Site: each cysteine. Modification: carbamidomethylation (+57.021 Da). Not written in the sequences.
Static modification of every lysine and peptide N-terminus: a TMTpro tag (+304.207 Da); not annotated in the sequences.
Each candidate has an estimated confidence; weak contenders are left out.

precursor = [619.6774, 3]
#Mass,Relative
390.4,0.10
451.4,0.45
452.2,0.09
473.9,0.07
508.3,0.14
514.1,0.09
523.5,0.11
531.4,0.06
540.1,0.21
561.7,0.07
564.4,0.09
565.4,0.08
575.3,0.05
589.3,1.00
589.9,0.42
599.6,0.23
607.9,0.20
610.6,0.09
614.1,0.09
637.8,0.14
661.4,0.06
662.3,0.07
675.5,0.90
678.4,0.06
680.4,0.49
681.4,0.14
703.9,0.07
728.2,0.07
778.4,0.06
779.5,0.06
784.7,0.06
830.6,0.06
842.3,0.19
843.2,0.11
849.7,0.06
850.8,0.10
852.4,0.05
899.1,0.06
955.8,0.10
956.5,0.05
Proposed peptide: IAMGTWNVN(deam)GGK (confident, 98%)
PTMs: deamidation on N9 | Share of listed intensity explained: 62% | Protein match: Synaptojanin-2 (SYNJ2, O15056) | Protein's organism: Homo sapiens
Explained peaks:
- 390.4: a1 or y5++
- 451.4: y1
- 452.2: y1 iso1
- 473.9: b6-H2O++
- 508.3: y2
- 540.1: b7++ or y7++
- 589.3: b8++
- 610.6: y9-H2O++
- 637.8: b9-H2O++
- 662.3: y4-H2O
- 675.5: b10++
- 680.4: y4
- 681.4: y4 iso1
- 703.9: b11++
- 778.4: b5
- 779.5: y5

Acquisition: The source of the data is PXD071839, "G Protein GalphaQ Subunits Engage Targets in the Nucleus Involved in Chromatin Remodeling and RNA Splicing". Organism of origin: Homo sapiens. Sample conditions: strain: HEK293A; material: cells; extract: streptavidin pulldown of biotinylated proteins; multiplexed conditions: Galphaq(Q209L)-TurboID, Galphaq(wild type)-TurboID, TurboID-CaaX control. Proteolytic enzyme: trypsin. How were the spectra acquired? On Orbitrap Fusion, using CID. Fragments were measured at unit resolution, so match them within 0.5 m/z.